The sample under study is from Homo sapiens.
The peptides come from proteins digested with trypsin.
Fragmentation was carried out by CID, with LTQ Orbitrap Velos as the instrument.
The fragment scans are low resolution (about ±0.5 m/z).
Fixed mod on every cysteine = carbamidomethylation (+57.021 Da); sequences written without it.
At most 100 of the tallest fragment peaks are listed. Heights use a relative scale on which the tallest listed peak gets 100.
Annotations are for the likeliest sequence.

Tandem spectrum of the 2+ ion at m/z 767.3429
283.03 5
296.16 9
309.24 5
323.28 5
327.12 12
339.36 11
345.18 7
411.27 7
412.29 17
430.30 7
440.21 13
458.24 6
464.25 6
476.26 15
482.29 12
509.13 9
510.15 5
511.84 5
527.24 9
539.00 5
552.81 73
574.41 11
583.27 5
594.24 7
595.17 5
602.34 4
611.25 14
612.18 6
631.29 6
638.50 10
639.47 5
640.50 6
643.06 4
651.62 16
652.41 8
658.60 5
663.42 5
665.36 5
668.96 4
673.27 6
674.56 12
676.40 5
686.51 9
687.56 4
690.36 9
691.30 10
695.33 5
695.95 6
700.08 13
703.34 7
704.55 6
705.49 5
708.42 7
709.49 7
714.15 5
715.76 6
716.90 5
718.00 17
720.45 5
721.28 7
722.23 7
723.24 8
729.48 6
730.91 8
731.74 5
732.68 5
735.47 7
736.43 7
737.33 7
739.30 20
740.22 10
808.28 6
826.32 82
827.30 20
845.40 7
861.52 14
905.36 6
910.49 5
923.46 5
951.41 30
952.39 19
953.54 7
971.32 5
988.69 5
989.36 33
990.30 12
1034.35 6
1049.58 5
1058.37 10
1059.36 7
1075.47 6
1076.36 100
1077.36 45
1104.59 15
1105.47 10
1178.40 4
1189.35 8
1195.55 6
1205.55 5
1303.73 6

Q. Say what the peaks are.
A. y9 1076.36, y7 826.32, y9 isotope 1077.36, y8 989.36, y7 isotope 827.30, y6 739.30, y5 611.25, b4-H2O 440.21, y8 isotope 990.30, b3-H2O 327.12, y4 482.29, y9-H2O 1058.37, y6 isotope 740.22, b6-NH3 691.30, y2 296.16, b5-H2O 527.24, b6-H2O 690.36, b6 708.42, y3 411.27, y6-NH3 722.23, y5-NH3 594.24, y6-H2O 721.28, b3 345.18, y5 isotope 612.18, b4 458.24, b8-H2O 905.36, y7-H2O 808.28, y4-H2O 464.25, b9-H2O 1034.35, y8-H2O 971.32, b8 923.46

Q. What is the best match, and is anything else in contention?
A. ETNISYSQEADDR(+6) (0.99)

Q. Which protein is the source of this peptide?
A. Alkyldihydroxyacetonephosphate synthase, peroxisomal (AGPS, O00116), residues 170 to 182.